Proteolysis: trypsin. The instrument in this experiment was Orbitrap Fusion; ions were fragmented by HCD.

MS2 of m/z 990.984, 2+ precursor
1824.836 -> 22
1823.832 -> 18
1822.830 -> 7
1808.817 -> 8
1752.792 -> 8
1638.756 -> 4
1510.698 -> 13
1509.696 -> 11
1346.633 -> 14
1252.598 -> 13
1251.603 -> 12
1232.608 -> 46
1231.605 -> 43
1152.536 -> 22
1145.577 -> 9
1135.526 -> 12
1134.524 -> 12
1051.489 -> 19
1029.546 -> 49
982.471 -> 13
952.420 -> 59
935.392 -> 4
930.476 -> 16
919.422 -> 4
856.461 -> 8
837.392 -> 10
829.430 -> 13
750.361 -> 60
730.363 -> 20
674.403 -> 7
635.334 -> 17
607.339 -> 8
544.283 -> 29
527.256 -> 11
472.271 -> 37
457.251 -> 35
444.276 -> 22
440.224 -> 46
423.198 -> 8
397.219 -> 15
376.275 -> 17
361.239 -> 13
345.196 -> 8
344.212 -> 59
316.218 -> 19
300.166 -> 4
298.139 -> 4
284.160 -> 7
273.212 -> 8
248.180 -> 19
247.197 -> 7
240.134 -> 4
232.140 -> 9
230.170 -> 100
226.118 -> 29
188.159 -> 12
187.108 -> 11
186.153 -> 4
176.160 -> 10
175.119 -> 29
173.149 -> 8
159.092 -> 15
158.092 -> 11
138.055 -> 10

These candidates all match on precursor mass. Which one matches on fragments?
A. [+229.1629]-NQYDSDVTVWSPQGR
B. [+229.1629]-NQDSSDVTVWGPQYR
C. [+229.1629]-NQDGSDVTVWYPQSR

Choose A, [+229.1629]-NQYDSDVTVWSPQGR.

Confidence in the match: very strong
Fragment assignments: 158.09 is y1-17; 159.09 is imm W; 175.12 is y1; 226.12 is PQ internal; 230.17 is intact tag; 232.14 is y2; 316.22 is a1; 344.21 is b1; 440.22 is y4-17; 444.28 is a2; 457.25 is y4; 472.27 is b2; 527.26 is y5-17; 544.28 is y5; 607.34 is a3; 635.33 is b3; 730.36 is y6; 750.36 is b4; 829.43 is y7; 837.39 is b5; 930.48 is y8; 935.39 is b6-17; 952.42 is b6; 982.47 is p-17^2; 1029.55 is y9; 1051.49 is b7; 1134.52 is b8-18; 1135.53 is b8-18 iso1; 1152.54 is b8; 1231.61 is y11; 1232.61 is y11 iso1; 1251.60 is b9; 1252.60 is b9 iso1; 1346.63 is y12; 1509.70 is y13; 1510.70 is y13 iso1